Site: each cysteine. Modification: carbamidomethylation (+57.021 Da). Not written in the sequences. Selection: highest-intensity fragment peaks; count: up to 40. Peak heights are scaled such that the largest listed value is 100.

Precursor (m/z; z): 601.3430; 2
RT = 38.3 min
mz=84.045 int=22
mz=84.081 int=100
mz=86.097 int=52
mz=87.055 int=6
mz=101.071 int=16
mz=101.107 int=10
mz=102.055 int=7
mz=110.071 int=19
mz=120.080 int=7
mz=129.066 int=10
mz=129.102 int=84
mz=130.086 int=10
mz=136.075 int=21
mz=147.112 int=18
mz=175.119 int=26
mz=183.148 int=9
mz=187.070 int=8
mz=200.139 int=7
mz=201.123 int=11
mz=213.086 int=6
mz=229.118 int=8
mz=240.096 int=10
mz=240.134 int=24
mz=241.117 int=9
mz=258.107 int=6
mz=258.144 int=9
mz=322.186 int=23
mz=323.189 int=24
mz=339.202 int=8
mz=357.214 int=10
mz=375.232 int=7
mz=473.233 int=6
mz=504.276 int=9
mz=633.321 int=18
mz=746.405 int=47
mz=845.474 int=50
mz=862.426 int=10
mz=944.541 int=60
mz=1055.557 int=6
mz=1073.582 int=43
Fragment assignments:
E-H2O immonium: 84.045
K-NH3 immonium: 84.081
L/I immonium: 86.097
a1: 101.107
E immonium: 102.055
y1: 175.119
internal TV: 201.123
internal EV: 229.118
b2-H2O: 240.134
b2-NH3: 241.117
b2: 258.144
b3-H2O: 339.202
b3: 357.214
y3: 375.232
y4: 504.276
y5: 633.321
y6: 746.405
y7: 845.474
y8: 944.541
y9: 1073.582
Best match: KEVVIEETVR
Reliability: very high, 99%
Calculated monoisotopic mass: 1200.6714 Da | Mass error: +0.0 ppm | Share of listed intensity explained: 63%

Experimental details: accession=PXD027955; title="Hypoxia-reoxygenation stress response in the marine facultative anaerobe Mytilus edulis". Sampled organism(s): Mytilus edulis. The sample: material: digestive gland mitochondria; extract: phosphoprotein enrichment; treatment: normoxic control. The peptides come from proteins digested with trypsin. For these measurements the instrument was Q Exactive.